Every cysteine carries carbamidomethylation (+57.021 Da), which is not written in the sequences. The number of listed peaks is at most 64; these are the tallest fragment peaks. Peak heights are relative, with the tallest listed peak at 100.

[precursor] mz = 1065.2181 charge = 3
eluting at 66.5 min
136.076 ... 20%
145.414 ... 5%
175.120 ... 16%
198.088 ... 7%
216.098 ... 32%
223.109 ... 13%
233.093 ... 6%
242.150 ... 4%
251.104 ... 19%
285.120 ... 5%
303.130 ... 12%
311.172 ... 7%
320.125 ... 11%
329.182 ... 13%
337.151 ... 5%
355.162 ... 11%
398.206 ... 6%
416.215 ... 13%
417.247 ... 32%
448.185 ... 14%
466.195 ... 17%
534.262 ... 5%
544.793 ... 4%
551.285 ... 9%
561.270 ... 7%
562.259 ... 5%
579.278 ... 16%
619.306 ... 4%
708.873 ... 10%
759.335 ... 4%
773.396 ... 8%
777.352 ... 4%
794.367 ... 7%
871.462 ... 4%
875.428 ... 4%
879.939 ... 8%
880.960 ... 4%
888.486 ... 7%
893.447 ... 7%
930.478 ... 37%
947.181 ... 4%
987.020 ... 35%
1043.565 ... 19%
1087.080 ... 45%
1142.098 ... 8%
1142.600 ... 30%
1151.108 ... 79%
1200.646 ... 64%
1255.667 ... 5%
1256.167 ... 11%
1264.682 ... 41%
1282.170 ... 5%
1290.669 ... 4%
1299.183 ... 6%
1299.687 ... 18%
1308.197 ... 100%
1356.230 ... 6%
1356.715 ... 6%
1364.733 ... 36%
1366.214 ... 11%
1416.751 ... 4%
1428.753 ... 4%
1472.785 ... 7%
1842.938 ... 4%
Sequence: YSSQLSQVQSLITNVESQLAEIRSDLER, 0.99
Modified residues: none
Molecular formula: C135H225N39O50
Monoisotopic mass: 3192.6262 Da
Mass error: +1.9 ppm
Backbone bonds with an ion: 18 of 27
Precursor neutral mass: 3192.632 Da
Matched peaks:
136.076 ... 20% (Imm-Y)
145.414 ... 5% (?)
175.120 ... 16% (y1+)
198.088 ... 7% (internal-SQ-H2O)
216.098 ... 32% (internal-SQ)
223.109 ... 13% (a2+)
233.093 ... 6% (b2-H2O+)
242.150 ... 4% (internal-QL)
251.104 ... 19% (b2+)
285.120 ... 5% (internal-SSQ-H2O)
303.130 ... 12% (internal-SSQ)
311.172 ... 7% (internal-SQL-H2O)
320.125 ... 11% (b3-H2O+)
329.182 ... 13% (internal-SQL)
337.151 ... 5% (?)
355.162 ... 11% (?)
398.206 ... 6% (?)
416.215 ... 13% (internal-SSQL)
417.247 ... 32% (y3+)
448.185 ... 14% (b4-H2O+)
466.195 ... 17% (b4+)
534.262 ... 5% (?)
544.793 ... 4% (y9++)
551.285 ... 9% (a5+)
561.270 ... 7% (b5-H2O+)
562.259 ... 5% (b5-NH3+)
579.278 ... 16% (b5+)
619.306 ... 4% (y5+)
708.873 ... 10% (y12++)
759.335 ... 4% (?)
773.396 ... 8% (y13++)
777.352 ... 4% (b7-NH3+)
794.367 ... 7% (b7+)
871.462 ... 4% (y7-NH3+)
875.428 ... 4% (b8-H2O+)
879.939 ... 8% (?)
880.960 ... 4% (?)
888.486 ... 7% (y7+)
893.447 ... 7% (b8+)
930.478 ... 37% (y16++)
947.181 ... 4% (?)
987.020 ... 35% (y17++)
1043.565 ... 19% (y18++)
1087.080 ... 45% (y19++)
1142.098 ... 8% (y20-H2O++)
1142.600 ... 30% (y20-NH3++)
1151.108 ... 79% (y20++)
1200.646 ... 64% (y21++)
1255.667 ... 5% (y22-H2O++)
1256.167 ... 11% (y22-NH3++)
1264.682 ... 41% (y22++)
1282.170 ... 5% (?)
1290.669 ... 4% (?)
1299.183 ... 6% (y23-H2O++)
1299.687 ... 18% (y23-NH3++)
1308.197 ... 100% (y23++)
1356.230 ... 6% (y24-NH3++)
1356.715 ... 6% (?)
1364.733 ... 36% (y24++)
1366.214 ... 11% (?)
1416.751 ... 4% (y12+)
1428.753 ... 4% (y25++)
1472.785 ... 7% (?)
1842.938 ... 4% (y16-NH3+)

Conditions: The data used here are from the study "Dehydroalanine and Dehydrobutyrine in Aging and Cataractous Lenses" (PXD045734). The sample analysed here came from Homo sapiens. enzyme=trypsin. Fragmentation by HCD; spectra measured on Q Exactive.